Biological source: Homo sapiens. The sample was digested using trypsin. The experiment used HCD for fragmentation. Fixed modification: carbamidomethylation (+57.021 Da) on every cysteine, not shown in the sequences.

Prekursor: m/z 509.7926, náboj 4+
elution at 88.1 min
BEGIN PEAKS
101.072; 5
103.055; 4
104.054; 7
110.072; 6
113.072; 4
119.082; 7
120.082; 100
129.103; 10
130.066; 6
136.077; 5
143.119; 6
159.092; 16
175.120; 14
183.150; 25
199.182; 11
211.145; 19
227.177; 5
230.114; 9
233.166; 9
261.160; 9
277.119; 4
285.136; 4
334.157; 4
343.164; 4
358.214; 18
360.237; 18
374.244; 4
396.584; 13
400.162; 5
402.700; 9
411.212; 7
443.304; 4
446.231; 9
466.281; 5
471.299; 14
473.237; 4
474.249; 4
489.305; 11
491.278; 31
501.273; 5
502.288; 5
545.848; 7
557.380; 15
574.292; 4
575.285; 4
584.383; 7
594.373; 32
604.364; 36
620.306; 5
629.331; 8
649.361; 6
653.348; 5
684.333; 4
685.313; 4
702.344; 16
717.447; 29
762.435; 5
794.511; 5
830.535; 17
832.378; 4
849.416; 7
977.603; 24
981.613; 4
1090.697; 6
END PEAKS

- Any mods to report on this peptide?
  No.

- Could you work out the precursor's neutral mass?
  2035.141 Da, i.e. (m/z − 1.00728) × 4.

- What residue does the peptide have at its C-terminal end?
  It is arginine (R).

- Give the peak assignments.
  y1 175.12, y3 360.24, y4 491.28, y5 604.36, y6 717.45, y7 830.54, y8 977.60, y8^2+ 489.31, y9 1090.70, y9^2+ 545.85, y10^2+ 594.37, y10^3+ 396.58, b2 230.11, b3 358.21, b5 574.29, b6 702.34, b7 849.42, y4-NH3 474.25, b6-H2O 684.33, b6-NH3 685.31, b6-NH3^2+ 343.16, int PL-CO 183.15, int LI-CO 199.18, int PL 211.15, int LI 227.18, int LF-CO 233.17, int LF 261.16, int LFL 374.24, int PLFL 471.30, int QKTD 473.24, int PLFLI 584.38, Imm-Q 101.07, Imm-M 104.05, Imm-F 120.08

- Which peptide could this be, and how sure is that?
  #1 TQKTDQFPLFLIIMGKR: near certain

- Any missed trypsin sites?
  2 altogether: after K3 and K16.

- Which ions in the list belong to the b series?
  b2, b3, b5, b6 and b7.